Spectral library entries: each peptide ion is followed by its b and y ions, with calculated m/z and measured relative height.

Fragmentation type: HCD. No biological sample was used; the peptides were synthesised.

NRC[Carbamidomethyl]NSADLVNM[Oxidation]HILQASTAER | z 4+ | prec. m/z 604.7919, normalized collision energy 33
175.119 26 y_1
216.095 1 b_3^2
271.151 10 b_2
273.116 3 b_4^2
282.143 2 y_5^2
304.162 7 y_2
316.632 28 b_5^2
352.151 4 b_6^2
375.199 20 y_3
409.664 14 b_7^2
431.182 6 b_3
466.206 7 b_8^2
476.246 32 y_4
545.225 22 b_4
563.278 52 y_5
632.257 34 b_5
634.315 54 y_6
636.822 9 y_11^2
646.280 2 b_11^2
693.843 34 y_12^2
703.294 14 b_6
714.809 14 b_12^2
743.378 30 y_13^2
762.374 43 y_7
771.351 14 b_13^2
799.920 9 y_14^2
818.321 100 b_7
827.893 10 b_14^2
857.433 21 y_15^2
875.458 64 y_8
891.922 4 b_15^2
892.952 4 y_16^2
927.441 2 b_16^2
931.405 31 b_8
988.542 22 y_9
1030.474 3 b_9
1125.601 14 y_10
1291.552 2 b_11
1386.679 2 y_12

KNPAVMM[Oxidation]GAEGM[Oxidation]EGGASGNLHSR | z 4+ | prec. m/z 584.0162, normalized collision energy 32
175.119 100 y_1
243.145 23 b_2
262.151 67 y_2
342.183 19 y_6^2
385.699 33 y_7^2
394.693 23 b_7^2
399.210 72 y_3
411.235 25 b_4
421.217 15 y_8^2
423.204 42 b_8^2
449.728 25 y_9^2
478.239 95 y_10^2
510.303 100 b_5
512.294 32 y_4
542.760 75 y_11^2
616.278 40 y_12^2
626.337 30 y_5
641.344 95 b_6
644.789 75 y_13^2
683.358 48 y_6
709.310 55 y_14^2
770.390 76 y_7
773.339 38 y_16^2
841.427 45 y_8
845.401 42 b_8
898.449 41 y_9
955.470 56 y_10
1084.513 29 y_11

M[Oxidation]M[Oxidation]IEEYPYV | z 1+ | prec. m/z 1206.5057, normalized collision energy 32
281.150 7 y_2
295.078 100 b_2
378.202 31 y_3
408.162 56 b_3
537.205 47 b_4
541.266 17 y_4
666.247 57 b_5
829.311 8 b_6

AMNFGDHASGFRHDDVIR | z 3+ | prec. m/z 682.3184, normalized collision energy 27
175.119 11 y_1
203.085 15 b_2
317.128 23 b_3
387.271 13 y_3
502.298 6 y_4
601.307 4 y_10^2
636.826 18 y_11^2
646.285 4 b_12^2
705.355 51 y_12^2
754.384 5 y_6
762.869 22 y_13^2
773.304 4 b_7
791.379 94 y_14^2
829.842 12 b_15^2
864.914 56 y_15^2
879.376 6 b_16^2
921.935 100 y_16^2
935.918 10 b_17^2